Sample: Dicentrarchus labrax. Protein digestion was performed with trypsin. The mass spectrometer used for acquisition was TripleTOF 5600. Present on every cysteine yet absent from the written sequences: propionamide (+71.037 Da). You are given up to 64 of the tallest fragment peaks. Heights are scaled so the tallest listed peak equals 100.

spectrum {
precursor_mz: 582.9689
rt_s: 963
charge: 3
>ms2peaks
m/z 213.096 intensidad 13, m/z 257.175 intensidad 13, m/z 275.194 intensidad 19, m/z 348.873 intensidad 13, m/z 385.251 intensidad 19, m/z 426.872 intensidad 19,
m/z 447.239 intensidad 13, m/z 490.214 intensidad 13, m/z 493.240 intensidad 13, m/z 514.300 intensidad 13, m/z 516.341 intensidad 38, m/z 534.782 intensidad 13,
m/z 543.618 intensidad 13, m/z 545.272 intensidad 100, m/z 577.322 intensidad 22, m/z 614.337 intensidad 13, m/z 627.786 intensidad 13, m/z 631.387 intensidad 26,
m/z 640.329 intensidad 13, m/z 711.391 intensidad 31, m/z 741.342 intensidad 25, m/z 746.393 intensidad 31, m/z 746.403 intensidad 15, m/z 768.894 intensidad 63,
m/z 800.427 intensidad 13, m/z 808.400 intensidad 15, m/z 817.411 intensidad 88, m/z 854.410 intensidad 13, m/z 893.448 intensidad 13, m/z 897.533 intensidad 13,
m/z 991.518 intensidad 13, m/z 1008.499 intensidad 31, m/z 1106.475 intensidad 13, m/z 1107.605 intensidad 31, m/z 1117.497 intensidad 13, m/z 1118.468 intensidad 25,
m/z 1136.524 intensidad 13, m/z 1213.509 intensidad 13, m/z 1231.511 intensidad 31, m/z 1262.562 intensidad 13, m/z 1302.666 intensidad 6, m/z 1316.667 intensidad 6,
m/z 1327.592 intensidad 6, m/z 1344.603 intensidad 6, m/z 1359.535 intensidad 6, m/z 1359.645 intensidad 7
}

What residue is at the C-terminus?
Lysine (K).

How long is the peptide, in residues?
Peptide length = 15 residues.

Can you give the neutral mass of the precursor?
1745.885 Da = 3 × (m/z − 1.00728).

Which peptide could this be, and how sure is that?
IPDGEKVDFDDIQKK
Reliability: very high, 99%

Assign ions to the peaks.
447.239 y7++
516.341 y4
545.272 y9-H2O++
631.387 y5
640.329 b6
746.403 y6
768.894 y13++
808.400 y14-H2O++
817.411 y14++
854.410 b8
1008.499 y8
1327.592 b12-NH3

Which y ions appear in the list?
y4, y5, y6, y7, y8, y13 and y14.

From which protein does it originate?
Troponin T type 3a (skeletal, fast) (tnnt3a, A0A8C4NRE8), residues 79 to 93.